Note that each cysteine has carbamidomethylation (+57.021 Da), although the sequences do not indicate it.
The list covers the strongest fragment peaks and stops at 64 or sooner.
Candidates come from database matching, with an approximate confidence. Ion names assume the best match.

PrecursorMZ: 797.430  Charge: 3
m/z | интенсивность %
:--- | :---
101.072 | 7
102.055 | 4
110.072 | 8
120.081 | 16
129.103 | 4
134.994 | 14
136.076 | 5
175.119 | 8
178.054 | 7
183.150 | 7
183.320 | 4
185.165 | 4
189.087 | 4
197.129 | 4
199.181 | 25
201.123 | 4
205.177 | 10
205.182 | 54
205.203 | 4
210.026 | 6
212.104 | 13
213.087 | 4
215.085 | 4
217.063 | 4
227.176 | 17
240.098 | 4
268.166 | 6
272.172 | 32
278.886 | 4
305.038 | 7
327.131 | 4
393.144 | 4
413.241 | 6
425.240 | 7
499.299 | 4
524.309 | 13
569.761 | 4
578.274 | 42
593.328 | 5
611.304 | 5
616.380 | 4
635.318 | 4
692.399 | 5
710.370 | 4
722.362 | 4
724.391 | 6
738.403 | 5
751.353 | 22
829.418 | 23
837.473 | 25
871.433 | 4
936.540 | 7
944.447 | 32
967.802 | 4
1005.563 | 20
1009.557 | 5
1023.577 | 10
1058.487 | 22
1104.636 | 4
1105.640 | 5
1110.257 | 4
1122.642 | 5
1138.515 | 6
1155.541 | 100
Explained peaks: 175.119 is y1 | 272.172 is y2 | 499.299 is y4 | 829.418 is y7 | 944.447 is y8 | 1058.487 is y9 | 1155.541 is y10 | 578.274 is y10++ | 227.176 is b2 | 413.241 is b4 | 738.403 is b7 | 837.473 is b8 | 936.540 is b9 | 1023.577 is b10 | 1122.642 is b11 | 1138.515 is y10-NH3 | 569.761 is y10-NH3++ | 1005.563 is b10-H2O | 1104.636 is b11-H2O | 199.181 is a2 | 212.104 is internal-PN | 213.087 is internal-PD | 327.131 is internal-PNN(+0.98) | 425.240 is internal-PDLV | 524.309 is internal-PDLVV | 102.055 is imm. E | 1105.640 is b11-H2O isotope
Best hit: LIGEPDLVVSVIPNN(+0.98)SNENIPR
Confidence: 0.98
Runners-up: -
Modified residues: deamidation on N15; Formula: C104H172N28O36; Theoretical neutral mass: 2389.2489 Da; Bonds covered: 14 of 21; Protein match: RecQ-mediated genome instability protein 1 (RMI1, Q9H9A7); Neutral mass: 2389.268 Da

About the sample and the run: The sample was sourced from Homo sapiens. Digestion of the proteins employed trypsin. Fragmented by HCD.